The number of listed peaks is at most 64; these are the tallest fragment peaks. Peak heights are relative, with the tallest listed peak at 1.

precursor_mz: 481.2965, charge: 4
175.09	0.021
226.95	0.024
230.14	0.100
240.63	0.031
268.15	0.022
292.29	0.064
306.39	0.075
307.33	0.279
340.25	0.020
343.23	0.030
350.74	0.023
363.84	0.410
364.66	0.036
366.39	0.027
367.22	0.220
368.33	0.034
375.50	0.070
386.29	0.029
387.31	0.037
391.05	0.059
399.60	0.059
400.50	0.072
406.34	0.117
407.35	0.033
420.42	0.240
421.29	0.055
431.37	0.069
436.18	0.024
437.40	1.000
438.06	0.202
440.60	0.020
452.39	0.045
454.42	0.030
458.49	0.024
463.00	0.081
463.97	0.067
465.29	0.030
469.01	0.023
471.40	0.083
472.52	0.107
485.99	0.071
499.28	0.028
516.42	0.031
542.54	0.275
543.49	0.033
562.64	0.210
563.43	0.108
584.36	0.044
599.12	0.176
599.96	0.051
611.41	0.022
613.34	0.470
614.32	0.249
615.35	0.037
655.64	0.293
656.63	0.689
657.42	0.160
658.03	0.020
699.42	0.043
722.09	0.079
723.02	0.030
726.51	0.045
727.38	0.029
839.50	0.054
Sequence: [+229.1629]-HLMDLLK[+229.1629]PELVR
How sure: 99%
Chemical formula: C82[13C]8H154N20[15N]2O21S
Calculated monoisotopic mass: 1921.1589 Da
Precursor error: -1.0 ppm
Cleavages seen: 10 of 11
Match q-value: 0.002
Protein: Gamma-tubulin complex component 3 (TUBGCP3, Q96CW5)
Residues: 576-587
Neutral mass: 1921.157 Da
Order not shown by the fragments: L10-V11
Marked peaks: [(175.09, "y1"), (307.33, "y5 2+"), (363.84, "b4 2+"), (367.22, "b1"), (368.33, "b1 iso1"), (387.31, "y3"), (420.42, "b5 2+"), (437.40, "b7 3+"), (438.06, "y9 3+"), (452.39, "a2"), (485.99, "y6 2+"), (516.42, "y4"), (542.54, "y7 2+"), (599.12, "y8 2+"), (611.41, "b3"), (613.34, "y5"), (614.32, "y5 iso1"), (655.64, "b7 2+"), (656.63, "y9 2+"), (722.09, "y10 2+"), (726.51, "b4"), (839.50, "b5")]

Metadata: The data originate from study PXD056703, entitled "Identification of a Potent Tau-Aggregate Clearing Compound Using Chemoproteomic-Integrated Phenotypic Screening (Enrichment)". Sample organism: Homo sapiens. Sample conditions: strain: SH-SY5Y; material: cell lysate; extract: streptavidin enrichment of probe-labelled proteins. The proteins had been digested by trypsin. Acquired on Orbitrap Fusion Lumos with CID. Fragment masses are of low resolution, good to about 0.5 m/z.